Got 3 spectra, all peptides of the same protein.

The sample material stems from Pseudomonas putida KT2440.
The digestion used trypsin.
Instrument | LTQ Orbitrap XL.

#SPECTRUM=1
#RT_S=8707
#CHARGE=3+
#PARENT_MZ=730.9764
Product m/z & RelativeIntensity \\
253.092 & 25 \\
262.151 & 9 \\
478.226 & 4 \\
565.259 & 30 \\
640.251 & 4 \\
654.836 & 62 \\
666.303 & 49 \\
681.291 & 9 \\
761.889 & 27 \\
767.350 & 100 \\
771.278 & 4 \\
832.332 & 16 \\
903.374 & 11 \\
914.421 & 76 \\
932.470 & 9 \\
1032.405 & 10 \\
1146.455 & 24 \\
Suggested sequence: SGHWSNYAENMFTTSSESR
Match confidence: 99%
Peak labels: 262.151: y2 | 478.226: y4 | 565.259: y5 | 666.303: y6 | 767.350: y7 | 914.421: y8 | 832.332: b7 | 903.374: b8 | 1032.405: b9 | 1146.455: b10

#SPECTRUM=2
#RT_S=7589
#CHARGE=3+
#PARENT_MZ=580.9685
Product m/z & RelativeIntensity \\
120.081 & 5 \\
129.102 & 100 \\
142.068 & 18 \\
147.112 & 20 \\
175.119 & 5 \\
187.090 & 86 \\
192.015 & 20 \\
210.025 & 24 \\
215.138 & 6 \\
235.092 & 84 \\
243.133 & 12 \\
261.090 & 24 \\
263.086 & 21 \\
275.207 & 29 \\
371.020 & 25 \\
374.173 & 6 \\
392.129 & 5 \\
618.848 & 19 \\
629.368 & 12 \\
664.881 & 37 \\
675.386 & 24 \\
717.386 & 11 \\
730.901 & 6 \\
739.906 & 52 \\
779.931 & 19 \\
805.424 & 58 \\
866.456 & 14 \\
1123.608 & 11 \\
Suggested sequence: MMELIEKDYDVVKK
Match confidence: 95%
Peak labels: 147.112: y1 | 275.207: y2 | 866.456: y7 | 1123.608: y9 | 618.848: y10(2+) | 675.386: y11(2+) | 739.906: y12(2+) | 805.424: y13(2+) | 263.086: b2 | 392.129: b3 | 129.102: y1-18 | 730.901: y12-18(2+) | 235.092: a2 | 215.138: int. EL-28 | 243.133: int. EL | 261.090: int. ME | 374.173: int. MEL

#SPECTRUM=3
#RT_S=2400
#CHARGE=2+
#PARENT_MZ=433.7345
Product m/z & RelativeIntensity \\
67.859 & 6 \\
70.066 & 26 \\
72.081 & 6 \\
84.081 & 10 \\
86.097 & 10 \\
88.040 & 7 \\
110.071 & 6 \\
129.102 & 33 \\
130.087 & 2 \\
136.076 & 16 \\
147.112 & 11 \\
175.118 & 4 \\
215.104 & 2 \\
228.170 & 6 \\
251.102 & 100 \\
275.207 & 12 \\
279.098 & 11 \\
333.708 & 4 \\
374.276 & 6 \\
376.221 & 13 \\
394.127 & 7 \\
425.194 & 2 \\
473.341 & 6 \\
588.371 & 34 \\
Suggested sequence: DYDVVKK
Match confidence: 99%
Peak labels: 147.112: y1 | 275.207: y2 | 374.276: y3 | 473.341: y4 | 588.371: y5 | 376.221: y6(2+) | 279.098: b2 | 394.127: b3 | 129.102: y1-18 | 130.087: y1-17 | 88.040: a1 | 251.102: a2 | 215.104: int. DV | 228.170: int. VK | 72.081: immonium V | 84.081: immonium K-17 | 136.076: immonium Y

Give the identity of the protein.
Threonine--tRNA ligase (thrS, Q88K27).

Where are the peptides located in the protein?
MMELIEKDYDVVKK (124-137), DYDVVKK (131-137), SGHWSNYAENMFTTSSESR (306-324).

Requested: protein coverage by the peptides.
The coverage comes to 33 of 640 residues, or 5%.